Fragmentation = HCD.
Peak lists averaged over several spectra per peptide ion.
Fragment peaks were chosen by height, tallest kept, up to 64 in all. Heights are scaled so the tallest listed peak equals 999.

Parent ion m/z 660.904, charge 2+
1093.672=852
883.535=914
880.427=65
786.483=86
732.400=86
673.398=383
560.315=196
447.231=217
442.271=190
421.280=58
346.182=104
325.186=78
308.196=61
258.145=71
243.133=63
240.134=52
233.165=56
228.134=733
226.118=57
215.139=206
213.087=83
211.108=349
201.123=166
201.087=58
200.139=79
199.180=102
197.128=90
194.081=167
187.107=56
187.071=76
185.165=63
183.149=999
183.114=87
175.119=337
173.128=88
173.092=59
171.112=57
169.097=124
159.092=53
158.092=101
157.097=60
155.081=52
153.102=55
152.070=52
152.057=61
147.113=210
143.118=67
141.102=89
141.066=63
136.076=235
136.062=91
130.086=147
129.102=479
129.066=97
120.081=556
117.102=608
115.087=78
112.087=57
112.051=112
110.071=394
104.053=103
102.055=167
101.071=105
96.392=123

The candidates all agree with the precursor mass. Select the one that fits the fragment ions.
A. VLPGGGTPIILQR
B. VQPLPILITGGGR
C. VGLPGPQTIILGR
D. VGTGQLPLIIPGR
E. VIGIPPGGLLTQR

Choose B, VQPLPILITGGGR. Ion matches (b and y): 1 for A, 11 for B, 2 for C, 4 for D and 1 for E.

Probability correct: 99%
Peak labels:
  101.07 imm(Q)
  112.09 imm(R-NH3)
  158.09 y1-NH3
  175.12 y1
  200.14 a2
  211.11 b2-NH3
  228.13 b2
  308.20 int PLP
  325.19 b3
  346.18 y4
  421.28 int PLPI
  442.27 y9^2
  447.23 y5
  560.32 y6
  673.40 y7
  786.48 y8
  883.54 y9
  1093.67 y11